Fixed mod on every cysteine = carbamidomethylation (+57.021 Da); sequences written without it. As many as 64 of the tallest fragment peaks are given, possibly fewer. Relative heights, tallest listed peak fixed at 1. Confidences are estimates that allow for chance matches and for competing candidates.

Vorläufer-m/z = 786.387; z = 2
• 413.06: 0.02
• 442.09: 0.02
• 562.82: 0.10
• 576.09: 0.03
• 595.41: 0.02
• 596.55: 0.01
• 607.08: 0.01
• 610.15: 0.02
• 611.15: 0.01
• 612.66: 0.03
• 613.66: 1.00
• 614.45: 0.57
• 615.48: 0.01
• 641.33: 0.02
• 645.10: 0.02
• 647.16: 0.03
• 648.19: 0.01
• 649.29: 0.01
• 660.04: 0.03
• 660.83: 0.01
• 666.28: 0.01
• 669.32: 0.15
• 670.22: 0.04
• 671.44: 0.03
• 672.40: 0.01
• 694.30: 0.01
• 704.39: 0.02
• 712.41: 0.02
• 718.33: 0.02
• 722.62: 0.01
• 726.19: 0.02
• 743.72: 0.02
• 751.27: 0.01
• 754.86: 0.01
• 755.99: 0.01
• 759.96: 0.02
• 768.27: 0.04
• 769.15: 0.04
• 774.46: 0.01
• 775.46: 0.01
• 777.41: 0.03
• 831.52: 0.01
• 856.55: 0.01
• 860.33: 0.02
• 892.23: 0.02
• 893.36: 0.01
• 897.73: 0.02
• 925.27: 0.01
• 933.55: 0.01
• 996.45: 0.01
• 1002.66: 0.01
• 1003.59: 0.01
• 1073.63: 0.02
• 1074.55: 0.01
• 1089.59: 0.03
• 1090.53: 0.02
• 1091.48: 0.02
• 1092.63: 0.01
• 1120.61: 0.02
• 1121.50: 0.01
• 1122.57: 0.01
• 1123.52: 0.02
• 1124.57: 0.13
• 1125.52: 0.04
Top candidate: EAGAAVAAAAAAADEGGAK 90%
Modifications: none | Chemical formula: C64H106N20O26 | Matched intensity: 4% | Bonds covered: 3 of 18 | Source protein: RRM domain-containing protein (CHLRE_06g288750v5, A0A2K3DQ96) | Position in protein: 143-161 | Protein's organism: Chlamydomonas reinhardtii | Residues whose order the peaks leave open: E1-A11, D14-K19
Fragment assignments:
mz,ion
576.09,y6
647.16,y7
648.19,y7 isotope
718.33,y8
777.41,precursor-18^2

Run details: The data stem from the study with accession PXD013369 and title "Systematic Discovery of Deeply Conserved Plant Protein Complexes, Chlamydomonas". The specimen is from Chlamydomonas reinhardtii. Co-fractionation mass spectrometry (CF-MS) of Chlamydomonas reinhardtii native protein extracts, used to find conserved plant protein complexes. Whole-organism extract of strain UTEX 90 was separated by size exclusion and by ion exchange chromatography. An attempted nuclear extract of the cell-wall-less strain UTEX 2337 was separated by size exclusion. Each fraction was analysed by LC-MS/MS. Conditions of this sample: run type: fraction series; strain: UTEX 2337 (cell wall-less); material: whole cells; extract: nuclear extract (CelLytic PN kit); method: size exclusion fractionation (BioSep-SEC-s4000), Orbitrap Fusion; fraction: 14. Protein cleavage by trypsin. The fragment scans are low resolution (about ±0.5 m/z).